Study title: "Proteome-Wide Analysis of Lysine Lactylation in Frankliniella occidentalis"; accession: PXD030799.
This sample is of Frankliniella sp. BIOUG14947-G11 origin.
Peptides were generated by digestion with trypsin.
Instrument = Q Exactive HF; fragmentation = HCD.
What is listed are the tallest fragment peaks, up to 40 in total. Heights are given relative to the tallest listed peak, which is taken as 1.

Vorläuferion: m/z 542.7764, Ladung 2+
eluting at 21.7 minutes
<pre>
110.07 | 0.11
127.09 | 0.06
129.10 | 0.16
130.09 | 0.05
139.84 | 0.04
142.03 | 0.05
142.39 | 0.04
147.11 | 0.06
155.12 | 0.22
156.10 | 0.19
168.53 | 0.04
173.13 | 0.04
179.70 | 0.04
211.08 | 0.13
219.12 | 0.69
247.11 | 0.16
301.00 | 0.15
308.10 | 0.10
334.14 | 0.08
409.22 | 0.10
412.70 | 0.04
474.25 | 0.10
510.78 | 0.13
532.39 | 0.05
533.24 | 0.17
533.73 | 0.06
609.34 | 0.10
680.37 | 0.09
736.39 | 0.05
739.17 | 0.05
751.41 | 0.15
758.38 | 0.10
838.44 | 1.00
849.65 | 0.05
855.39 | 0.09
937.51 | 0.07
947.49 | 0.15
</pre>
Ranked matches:
1. M[+15.9949]VSAAK[+72.0211]YAR, probability 0.90
Mods: oxidation on M1 and lactylation on K6 | Chemical formula: C46H77N13O15S | Mass error: -0.0 ppm | Matched intensity: 52% | Cleavages seen: 6 of 8 | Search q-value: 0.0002 | Precursor neutral mass: 1083.538 Da | Residues the ladder does not order: Y7-R9
Annotated peaks:
219.12 → a2
247.11 → b2
334.14 → b3
409.22 → y3
510.78 → p-CH4SO^2+
609.34 → y4
680.37 → y5
751.41 → y6
838.44 → y7
937.51 → y8